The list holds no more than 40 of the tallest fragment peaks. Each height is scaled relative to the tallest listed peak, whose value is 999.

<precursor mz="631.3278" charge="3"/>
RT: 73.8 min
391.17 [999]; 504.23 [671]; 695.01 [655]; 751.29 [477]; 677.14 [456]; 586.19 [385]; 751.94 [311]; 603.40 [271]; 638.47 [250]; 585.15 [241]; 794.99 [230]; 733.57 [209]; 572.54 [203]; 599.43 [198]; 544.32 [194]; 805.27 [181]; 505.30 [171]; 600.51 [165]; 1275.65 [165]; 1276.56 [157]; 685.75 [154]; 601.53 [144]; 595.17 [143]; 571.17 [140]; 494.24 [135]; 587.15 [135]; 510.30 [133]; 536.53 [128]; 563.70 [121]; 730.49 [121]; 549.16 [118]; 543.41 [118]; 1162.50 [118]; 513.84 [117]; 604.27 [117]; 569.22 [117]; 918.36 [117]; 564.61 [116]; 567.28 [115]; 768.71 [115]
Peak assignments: {"y3 or b4": 391.17, "y4": 504.23, "y4 isotope": 505.30, "y9++": 544.32, "b12++": 638.47, "b13++": 695.01, "y6": 730.49, "y13++ or b14++": 751.29, "b15++": 794.99, "b8": 805.27, "b9": 918.36, "b11": 1162.50, "b12": 1275.65, "b12 isotope": 1276.56}
Putative IDs:
#1 ASTMTEALLDEIILSER (0.90)
PTMs: none
Calculated mass: 1890.9608 Da
Intensity explained: 49%
Bonds covered: 6 of 16
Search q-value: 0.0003
Order not fixed by the main ion series: A1-L8, D10-E11, L14-S15, E16-R17

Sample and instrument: The sample was obtained from Trypanosoma cruzi Dm28c. The sample: strain: Dm28c; treatment: pull-down bait TcSub2. Digestion protease: trypsin. The instrument in this experiment was LTQ Orbitrap XL ETD. Low-resolution MS/MS; allow 0.5 m/z on fragment masses.